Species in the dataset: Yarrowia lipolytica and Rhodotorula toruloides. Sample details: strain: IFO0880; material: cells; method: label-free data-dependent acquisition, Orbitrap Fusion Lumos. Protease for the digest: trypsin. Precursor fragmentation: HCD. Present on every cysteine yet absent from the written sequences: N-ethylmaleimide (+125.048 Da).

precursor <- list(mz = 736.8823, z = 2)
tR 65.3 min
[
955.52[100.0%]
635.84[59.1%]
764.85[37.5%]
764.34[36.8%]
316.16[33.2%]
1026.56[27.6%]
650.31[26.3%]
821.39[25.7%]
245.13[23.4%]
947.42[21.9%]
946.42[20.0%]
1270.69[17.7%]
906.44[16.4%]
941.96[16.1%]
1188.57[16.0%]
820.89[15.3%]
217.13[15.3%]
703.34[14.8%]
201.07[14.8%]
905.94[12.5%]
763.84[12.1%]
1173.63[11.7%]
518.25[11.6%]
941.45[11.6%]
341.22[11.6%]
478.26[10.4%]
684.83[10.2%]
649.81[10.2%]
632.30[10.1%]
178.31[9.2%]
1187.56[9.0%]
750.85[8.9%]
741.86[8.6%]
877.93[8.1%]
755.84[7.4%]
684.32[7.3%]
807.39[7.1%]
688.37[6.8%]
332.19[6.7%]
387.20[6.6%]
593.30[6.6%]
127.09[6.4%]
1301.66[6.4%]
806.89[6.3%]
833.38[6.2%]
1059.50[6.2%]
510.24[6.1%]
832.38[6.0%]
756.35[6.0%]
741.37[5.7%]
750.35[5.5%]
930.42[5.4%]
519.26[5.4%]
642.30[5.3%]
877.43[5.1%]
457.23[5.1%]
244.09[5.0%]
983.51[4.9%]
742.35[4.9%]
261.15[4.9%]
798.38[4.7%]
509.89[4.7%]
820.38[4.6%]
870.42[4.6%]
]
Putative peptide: AMPFAPAVSPYPPK
Certainty: 90%
Modified residues: none
Chemical formula: C71H105N15O17S
Monoisotopic mass: 1471.7534 Da
Bonds covered: 6 of 13
Neutral mass: 1471.750 Da
Residues whose order the peaks leave open: A1-M2, P6-V8, S9-Y11, P12-K14
Fragment annotation:
y3 341.22
y6 688.37
y9 955.52
y9^2 478.26
y10 1026.56
y11 1173.63
y12 1270.69
y12^2 635.84
int PFA 316.16
int FAPA 387.20
Further peaks fit a co-eluting peptide: YRGHLENISNNCLIGAINEANGEANK/4 at m/z 735.61, with y2 261.15, y3 332.19, y6 632.30, y7 703.34, y8 832.38, b7 870.42, y9 946.42, b8 983.51, y10 1059.50, y12 1187.56